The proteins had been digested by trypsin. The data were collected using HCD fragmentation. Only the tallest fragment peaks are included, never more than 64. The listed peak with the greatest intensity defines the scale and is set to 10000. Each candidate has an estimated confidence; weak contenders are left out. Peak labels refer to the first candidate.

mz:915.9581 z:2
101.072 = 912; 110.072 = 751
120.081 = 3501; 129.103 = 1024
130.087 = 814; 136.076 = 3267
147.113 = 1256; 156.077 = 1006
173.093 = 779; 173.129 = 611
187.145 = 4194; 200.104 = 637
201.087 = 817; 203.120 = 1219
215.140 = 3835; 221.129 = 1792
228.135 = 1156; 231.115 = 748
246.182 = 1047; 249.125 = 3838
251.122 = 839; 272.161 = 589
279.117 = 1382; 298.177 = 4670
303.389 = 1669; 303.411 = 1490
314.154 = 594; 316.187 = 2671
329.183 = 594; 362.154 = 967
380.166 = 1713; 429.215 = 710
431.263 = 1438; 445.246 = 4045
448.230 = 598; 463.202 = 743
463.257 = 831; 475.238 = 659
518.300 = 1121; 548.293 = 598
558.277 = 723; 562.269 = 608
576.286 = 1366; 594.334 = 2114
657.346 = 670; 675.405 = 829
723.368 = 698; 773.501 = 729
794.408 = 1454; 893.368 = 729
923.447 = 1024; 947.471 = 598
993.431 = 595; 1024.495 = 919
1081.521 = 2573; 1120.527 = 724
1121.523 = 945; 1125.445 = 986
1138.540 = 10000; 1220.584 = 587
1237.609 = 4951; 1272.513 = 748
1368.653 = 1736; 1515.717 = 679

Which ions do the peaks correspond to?
120.081: F immonium, 129.103: y(1)-H2O, 130.087: y(1)-NH3, 136.076: Y immonium, 147.113: y(1), 173.093: internal EA-CO, 187.145: a(2), 201.087: internal EA, 203.120: internal MV-CO, 215.140: b(2), 221.129: internal TF-CO, 231.115: internal MV, 246.182: y(2), 249.125: internal TF, 251.122: internal FM-CO, 279.117: internal FM, 298.177: b(3)-H2O, 316.187: b(3), 362.154: internal TFM-H2O, 380.166: internal TFM, 431.263: y(4), 445.246: b(4)-H2O, 463.257: b(4), 576.286: b(5)-H2O, 723.368: y(6), 794.408: y(7), 923.447: y(8), 1024.495: y(9), 1081.521: y(10), 1120.527: y(11)-H2O, 1121.523: y(11)-NH3, 1138.540: y(11), 1220.584: y(12)-NH3, 1237.609: y(12), 1368.653: y(13), 1515.717: y(14)

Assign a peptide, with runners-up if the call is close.
- TLTFMVGGTEAEYNAVK - confident, 99%